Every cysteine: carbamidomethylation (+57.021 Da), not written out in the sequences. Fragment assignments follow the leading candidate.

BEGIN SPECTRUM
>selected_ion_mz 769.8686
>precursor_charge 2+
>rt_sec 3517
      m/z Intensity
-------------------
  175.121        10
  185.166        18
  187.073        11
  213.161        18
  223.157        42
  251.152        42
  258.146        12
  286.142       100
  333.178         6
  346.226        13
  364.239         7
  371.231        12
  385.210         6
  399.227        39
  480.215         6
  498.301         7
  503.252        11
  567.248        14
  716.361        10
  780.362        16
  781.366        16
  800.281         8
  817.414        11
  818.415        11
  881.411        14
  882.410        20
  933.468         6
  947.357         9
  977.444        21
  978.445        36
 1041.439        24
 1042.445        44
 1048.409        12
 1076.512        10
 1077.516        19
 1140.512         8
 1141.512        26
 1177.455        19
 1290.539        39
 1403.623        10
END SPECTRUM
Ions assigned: 333.178 = y3+, 480.215 = y4+, 567.248 = y5+, 780.362 = y8+, 881.411 = y9+, 1041.439 = y10+, 1140.512 = y11+, 187.073 = b2+, 286.142 = b3+, 399.227 = b4+, 498.301 = b5+, 503.252 = y5-CH4SO+, 716.361 = y8-CH4SO+, 817.414 = y9-CH4SO+, 977.444 = y10-CH4SO+, 1076.512 = y11-CH4SO+, 258.146 = a3+, 371.231 = a4+, 781.366 = y8+ iso1
Interpretation: ADVLVCTGGVSM(+15.99)GEK
Assignment confidence: confident
Other possibilities: -
Formula: C62H107N17O24S2
Monoisotopic mass: 1537.7116 Da
Error: +7.2 ppm
Backbone bonds with an ion: 9 of 14
Protein match: Gephyrin (BmGphn, A0A2Z6BY24)
Protein's organism: Bombyx mori
Measured neutral mass: 1537.723 Da

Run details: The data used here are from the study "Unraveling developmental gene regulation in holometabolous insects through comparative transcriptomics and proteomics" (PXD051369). Sample organism: Bombyx mori. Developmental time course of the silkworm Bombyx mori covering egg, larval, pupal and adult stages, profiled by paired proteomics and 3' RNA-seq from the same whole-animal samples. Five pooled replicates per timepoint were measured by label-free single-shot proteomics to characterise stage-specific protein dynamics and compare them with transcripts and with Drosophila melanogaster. Sample details: material: whole animal; time: egg, freshly laid (white); stage: egg. Digest: trypsin. The fragmentation method was HCD, and the measurements were made on Orbitrap Exploris 480.